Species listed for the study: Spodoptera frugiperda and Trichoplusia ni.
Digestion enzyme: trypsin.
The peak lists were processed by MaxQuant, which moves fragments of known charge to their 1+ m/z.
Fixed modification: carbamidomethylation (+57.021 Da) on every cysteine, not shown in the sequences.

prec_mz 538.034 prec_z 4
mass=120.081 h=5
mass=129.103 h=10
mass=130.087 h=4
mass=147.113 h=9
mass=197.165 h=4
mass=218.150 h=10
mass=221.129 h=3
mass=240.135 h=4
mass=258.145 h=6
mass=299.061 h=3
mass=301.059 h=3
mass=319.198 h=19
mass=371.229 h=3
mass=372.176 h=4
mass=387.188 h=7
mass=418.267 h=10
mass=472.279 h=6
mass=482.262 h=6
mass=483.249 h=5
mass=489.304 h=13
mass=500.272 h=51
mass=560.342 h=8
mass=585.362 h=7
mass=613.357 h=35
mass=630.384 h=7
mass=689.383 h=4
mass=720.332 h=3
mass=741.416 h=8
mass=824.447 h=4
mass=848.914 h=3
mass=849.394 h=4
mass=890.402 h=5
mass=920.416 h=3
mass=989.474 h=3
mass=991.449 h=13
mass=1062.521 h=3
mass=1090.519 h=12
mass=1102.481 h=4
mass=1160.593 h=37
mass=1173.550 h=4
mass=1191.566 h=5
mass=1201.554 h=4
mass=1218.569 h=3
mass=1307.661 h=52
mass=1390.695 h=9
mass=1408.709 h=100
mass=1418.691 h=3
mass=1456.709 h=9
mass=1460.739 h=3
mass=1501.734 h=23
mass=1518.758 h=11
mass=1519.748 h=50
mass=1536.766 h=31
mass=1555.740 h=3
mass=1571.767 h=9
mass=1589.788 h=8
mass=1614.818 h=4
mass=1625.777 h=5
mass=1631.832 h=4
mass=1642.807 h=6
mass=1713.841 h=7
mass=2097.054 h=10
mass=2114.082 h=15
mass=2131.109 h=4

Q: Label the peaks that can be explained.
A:
147.113,y1
218.150,y2
319.198,y3
418.267,y4
489.304,y5
560.342,y6
689.383,y7
1160.593,y11
1307.661,y12
1408.709,y13
1536.766,y14
258.145,b2
387.188,b3
500.272,b4
613.357,b5
741.416,b6
1460.739,b12
1589.788,b13
129.103,y1-H2O
130.087,y1-NH3
472.279,y5-NH3
1390.695,y13-H2O
1518.758,y14-H2O
1519.748,y14-NH3
1631.832,y15-H2O
240.135,b2-H2O
482.262,b4-H2O
483.249,b4-NH3
824.447,b7-H2O
1571.767,b13-H2O
1642.807,b14-H2O
1713.841,b15-H2O
585.362,a5
372.176,internal-EEL
120.081,imm(F)

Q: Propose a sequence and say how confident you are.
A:
#1 KEELLQTFAREDEAAVTAK - 0.99

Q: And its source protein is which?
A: Ribosomal protein L19 (SFRICE_022340, A0A2H1VY06, Spodoptera frugiperda), residues 181 to 199; it is shared, with other genes numbering 1.

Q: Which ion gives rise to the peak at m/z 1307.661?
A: The identity of the m/z 1307.661 peak is y12: the last 12 residues (FAREDEAAVTAK), charge 1+.